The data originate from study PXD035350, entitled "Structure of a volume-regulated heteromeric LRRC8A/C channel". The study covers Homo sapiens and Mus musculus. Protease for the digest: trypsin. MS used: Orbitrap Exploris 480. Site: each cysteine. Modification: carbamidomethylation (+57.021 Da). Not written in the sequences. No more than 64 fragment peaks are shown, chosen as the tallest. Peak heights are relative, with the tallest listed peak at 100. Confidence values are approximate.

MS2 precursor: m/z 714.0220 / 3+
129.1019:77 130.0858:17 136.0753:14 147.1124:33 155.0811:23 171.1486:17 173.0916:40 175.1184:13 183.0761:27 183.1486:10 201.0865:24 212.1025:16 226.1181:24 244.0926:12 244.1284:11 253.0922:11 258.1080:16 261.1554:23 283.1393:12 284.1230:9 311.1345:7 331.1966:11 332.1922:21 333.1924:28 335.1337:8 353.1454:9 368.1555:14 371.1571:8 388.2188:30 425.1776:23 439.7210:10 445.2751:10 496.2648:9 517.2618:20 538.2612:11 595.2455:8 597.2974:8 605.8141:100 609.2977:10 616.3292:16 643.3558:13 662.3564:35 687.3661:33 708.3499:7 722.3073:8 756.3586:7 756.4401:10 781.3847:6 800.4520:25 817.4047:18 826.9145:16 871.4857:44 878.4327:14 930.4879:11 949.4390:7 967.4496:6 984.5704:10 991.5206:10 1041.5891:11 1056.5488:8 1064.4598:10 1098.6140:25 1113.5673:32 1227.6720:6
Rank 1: EATSVHDLNDKLENEIANK
P(correct): 99%
Modifications: none
Molecular formula: C89H146N26O35
Precursor mass error: -0.1 ppm
Intensity explained: 33%
Backbone bonds with an ion: 9 of 18
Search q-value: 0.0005
Precursor neutral mass: 2139.044 Da
Fragment ions: 129.10 is y1-H2O; 130.09 is y1-NH3; 147.11 is y1; 173.09 is a2; 183.08 is b2-H2O; 201.09 is b2; 244.13 is y2-NH3; 261.16 is y2; 284.12 is b3-H2O; 332.19 is y3; 371.16 is b4-H2O; 445.28 is y4; 708.35 is parent-NH3^3+; 722.31 is b7-H2O; 817.40 is y7; 826.91 is y14^2+; 930.49 is y8; 949.44 is b9-H2O; 967.45 is b9; 1064.46 is b10-H2O
Probably co-isolated: EAGAGGLAIAVEGPSK (2+), giving 258.11 is b3; 331.20 is y3; 388.22 is y4; 517.26 is y5; 616.33 is y6; 687.37 is y7; 800.45 is y8; 871.49 is y9; 984.57 is y10; 1041.59 is y11; 1098.61 is y12